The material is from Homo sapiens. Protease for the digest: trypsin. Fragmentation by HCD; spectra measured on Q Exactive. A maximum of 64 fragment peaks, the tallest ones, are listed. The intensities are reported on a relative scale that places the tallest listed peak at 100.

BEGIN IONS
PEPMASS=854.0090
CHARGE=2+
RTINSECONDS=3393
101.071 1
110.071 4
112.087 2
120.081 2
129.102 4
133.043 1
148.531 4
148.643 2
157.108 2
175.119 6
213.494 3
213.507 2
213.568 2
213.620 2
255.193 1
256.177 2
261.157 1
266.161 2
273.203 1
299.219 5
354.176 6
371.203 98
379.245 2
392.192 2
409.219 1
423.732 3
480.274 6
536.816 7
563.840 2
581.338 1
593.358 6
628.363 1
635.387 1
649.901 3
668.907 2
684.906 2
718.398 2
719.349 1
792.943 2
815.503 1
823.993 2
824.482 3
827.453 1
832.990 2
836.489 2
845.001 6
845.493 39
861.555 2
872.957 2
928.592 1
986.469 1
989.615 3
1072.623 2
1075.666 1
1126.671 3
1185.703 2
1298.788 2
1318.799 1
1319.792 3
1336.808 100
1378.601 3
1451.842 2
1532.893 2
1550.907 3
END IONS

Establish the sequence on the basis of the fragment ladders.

The precursor ion at m/z 854.0090 carries charge 2+, so its neutral mass is 1706.003 Da.

Series: y; read from: C-terminus; start: water plus a proton (19.018):
y1 175.119: +156.101 = R
y3 409.219: +234.100 = a gap, perhaps A + Y, or F + S, or H + P
y5 635.387: +226.168 = a mass that would fit L/I + L/I
y7 861.555: +226.168 = a mass that would fit L/I + L/I
y8 989.615: +128.060 = Q
y9 1126.671: +137.056 = H
y11 1336.808: +210.137 = a gap, perhaps L/I + P
y12 1451.842: +115.034 = D
y13 1550.907: +99.065 = V
Taking the last y ion from MH+ leaves 156.10 = R

In the b series, reading runs from the N-terminus and begins at a proton (1.007):
b2 256.177: +255.170 = a gap, perhaps R + V
b3 371.203: +115.026 = D
b5 581.338: +210.135 = a gap, perhaps L/I + P
b6 718.398: +137.060 = H
b? 1072.623: +354.225 = unidentified residues
b? 1185.703: +113.080 = L/I
b? 1298.788: +113.085 = L/I
b? 1532.893: +234.105 = a gap, perhaps A + Y, or F + S, or H + P
Whole peptide (MH+, less water) minus the last b ion: 156.11 = R

Reading, N- to C-terminus: RVD[210.135 Da]HQ[226.168 Da]LL[234.105 Da]R (unresolved stretches are given as masses). Any L could be I.

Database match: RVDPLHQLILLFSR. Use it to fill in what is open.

PL accounts for the 210.135 gap (calc. 210.137).
LI accounts for the 226.168 gap (calc. 226.168).
FS accounts for the 234.105 gap (calc. 234.100).
Total: 1705.999 Da calculated, 1706.003 Da from the precursor.

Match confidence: firm
Peaks accounted for: 175.12: y1 | 409.22: y3 | 635.39: y5 | 861.56: y7 | 989.62: y8 | 1126.67: y9 | 563.84: y9(2+) | 1336.81: y11 | 668.91: y11(2+) | 1451.84: y12 | 1550.91: y13 | 256.18: b2 | 371.20: b3 | 581.34: b5 | 718.40: b6 | 423.73: b7(2+) | 480.27: b8(2+) | 1072.62: b9 | 536.82: b9(2+) | 1185.70: b10 | 593.36: b10(2+) | 1298.79: b11 | 649.90: b11(2+) | 1532.89: b13 | 157.11: y1-H2O | 392.19: y3-NH3 | 1318.80: y11-H2O | 1319.79: y11-NH3 | 354.18: b3-NH3 | 845.00: precursor-H2O(2+) | 845.49: precursor-NH3(2+) | 101.07: imm Q | 110.07: imm H | 112.09: imm R-NH3 | 120.08: imm F